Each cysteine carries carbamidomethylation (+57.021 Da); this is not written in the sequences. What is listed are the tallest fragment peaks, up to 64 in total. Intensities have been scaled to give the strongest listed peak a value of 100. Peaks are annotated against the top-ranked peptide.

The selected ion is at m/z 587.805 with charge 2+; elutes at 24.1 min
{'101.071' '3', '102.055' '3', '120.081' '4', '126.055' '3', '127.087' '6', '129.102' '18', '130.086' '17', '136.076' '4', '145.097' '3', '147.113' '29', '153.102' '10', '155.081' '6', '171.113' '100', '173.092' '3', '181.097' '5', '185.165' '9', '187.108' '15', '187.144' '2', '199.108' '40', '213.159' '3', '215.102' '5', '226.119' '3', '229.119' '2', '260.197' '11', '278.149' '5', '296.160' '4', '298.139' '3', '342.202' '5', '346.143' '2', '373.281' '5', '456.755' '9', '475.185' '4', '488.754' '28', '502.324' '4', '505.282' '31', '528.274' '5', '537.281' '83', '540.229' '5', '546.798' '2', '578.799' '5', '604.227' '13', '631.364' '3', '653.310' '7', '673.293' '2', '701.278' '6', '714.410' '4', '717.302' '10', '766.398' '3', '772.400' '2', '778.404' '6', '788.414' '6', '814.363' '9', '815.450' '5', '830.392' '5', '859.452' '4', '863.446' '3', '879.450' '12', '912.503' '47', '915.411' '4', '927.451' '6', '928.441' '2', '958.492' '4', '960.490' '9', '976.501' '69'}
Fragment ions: 102.055 (immonium E), 129.102 (y1-H2O), 130.086 (y1-NH3), 147.113 (y1), 171.113 (a2), 181.097 (b2-H2O), 199.108 (b2), 260.197 (y2), 278.149 (b3-H2O), 296.160 (b3), 346.143 (int. PTM[Oxidation]), 373.281 (y3), 456.755 (y8-CH4SO^2), 475.185 (int. PTM[Oxidation]E), 488.754 (y8^2), 502.324 (y4), 505.282 (y9-CH4SO^2), 528.274 (y9-H2O^2), 537.281 (y9^2), 578.799 (p-H2O^2), 604.227 (int. PTM[Oxidation]EE), 631.364 (y5), 701.278 (int. PPTM[Oxidation]EE), 778.404 (y6), 815.450 (y7-CH4SO), 879.450 (y7), 912.503 (y8-CH4SO), 915.411 (b8), 958.492 (y8-H2O), 976.501 (y8)
Sequence: TPPTM[Oxidation]EEILK
Match confidence: confident
Also possible: n/a
Mods: oxidation on M5; Intensity explained: 77%; Bonds covered: 9 of 9; From protein: NADH dehydrogenase [ubiquinone] 1 alpha subcomplex assembly factor 2 (NDUFAF2, Q8N183); Taxon: Homo sapiens; Measured neutral mass: 1173.595 Da; Residues the ladder does not order: none

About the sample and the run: This one is from Homo sapiens. The sample: method: Q Exactive, LC-MS/MS. Enzyme: trypsin. Fragmented using HCD.